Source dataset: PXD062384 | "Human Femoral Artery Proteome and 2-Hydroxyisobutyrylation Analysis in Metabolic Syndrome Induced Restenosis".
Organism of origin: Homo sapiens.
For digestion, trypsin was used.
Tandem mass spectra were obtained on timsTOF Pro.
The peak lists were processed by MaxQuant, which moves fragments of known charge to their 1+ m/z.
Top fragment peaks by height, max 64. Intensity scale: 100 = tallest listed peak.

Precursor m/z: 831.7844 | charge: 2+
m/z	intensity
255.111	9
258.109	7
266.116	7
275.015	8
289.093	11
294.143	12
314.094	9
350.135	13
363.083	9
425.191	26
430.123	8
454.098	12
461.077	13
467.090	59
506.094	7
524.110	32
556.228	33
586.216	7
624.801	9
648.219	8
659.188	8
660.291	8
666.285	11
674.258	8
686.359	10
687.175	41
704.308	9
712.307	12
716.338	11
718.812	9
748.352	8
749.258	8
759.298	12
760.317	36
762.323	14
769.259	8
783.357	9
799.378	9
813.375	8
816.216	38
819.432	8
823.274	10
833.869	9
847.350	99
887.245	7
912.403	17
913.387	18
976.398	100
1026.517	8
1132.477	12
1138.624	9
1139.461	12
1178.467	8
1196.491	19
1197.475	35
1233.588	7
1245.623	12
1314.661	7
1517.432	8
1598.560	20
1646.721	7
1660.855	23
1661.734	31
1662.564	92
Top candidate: C[Cysteinyl]DEGYESGFMMM[Oxidation]K
Est. probability: 65%
Alternative assignments: C[Cysteinyl]DEGYESGFMM[Oxidation]MK 20%
These differ only in where the modification sits.
Protein: Fibrillin-1 (FBN1, P35555); Residues: 1097-1109; Protein's organism: Homo sapiens; Neutral mass: 1661.554 Da
What each peak is for the first candidate:
| m/z | ion |
|---|---|
| 294.143 | y2 |
| 425.191 | y3 |
| 556.228 | y4 |
| 760.317 | y6 |
| 847.350 | y7 |
| 976.398 | y8 |
| 1139.461 | y9 |
| 1196.491 | y10 |
| 467.090 | b3 |
| 524.110 | b4 |
| 687.175 | b5 |
| 816.216 | b6 |
| 783.357 | y7-CH4SO |
| 1132.477 | y10-CH4SO |
| 1178.467 | y10-H2O |
| 506.094 | b4-H2O |
| 823.274 | p-NH3(2+) |
| 1662.564 | p |
| 350.135 | int(EGY) |